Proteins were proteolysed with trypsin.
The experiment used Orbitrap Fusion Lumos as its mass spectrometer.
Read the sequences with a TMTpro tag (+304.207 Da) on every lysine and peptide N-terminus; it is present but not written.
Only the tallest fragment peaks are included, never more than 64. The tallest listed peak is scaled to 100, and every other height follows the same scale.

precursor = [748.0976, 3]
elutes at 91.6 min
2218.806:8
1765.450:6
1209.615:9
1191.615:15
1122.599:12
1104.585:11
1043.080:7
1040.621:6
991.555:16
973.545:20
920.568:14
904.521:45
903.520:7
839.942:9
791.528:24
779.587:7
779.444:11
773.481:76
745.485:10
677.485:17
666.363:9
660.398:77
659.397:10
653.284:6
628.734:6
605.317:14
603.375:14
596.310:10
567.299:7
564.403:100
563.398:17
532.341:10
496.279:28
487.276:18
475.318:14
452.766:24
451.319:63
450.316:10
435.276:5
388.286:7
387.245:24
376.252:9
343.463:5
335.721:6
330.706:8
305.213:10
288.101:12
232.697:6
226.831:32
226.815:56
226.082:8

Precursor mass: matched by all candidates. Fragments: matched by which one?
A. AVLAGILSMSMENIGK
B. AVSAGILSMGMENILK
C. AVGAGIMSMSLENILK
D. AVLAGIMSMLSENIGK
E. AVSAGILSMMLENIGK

Pick C, AVGAGIMSMSLENILK.

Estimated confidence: 99%
Assignments: 451.319 y1, 564.403 y2, 677.485 y3, 791.528 y4, 920.568 y5, 376.252 b1, 475.318 b2, 532.341 b3, 603.375 b4, 660.398 b5, 773.481 b6, 904.521 b7, 991.555 b8, 1122.599 b9, 1209.615 b10, 973.545 b8-H2O, 1104.585 b9-H2O, 1191.615 b10-H2O, 745.485 a6, 305.213 tag ion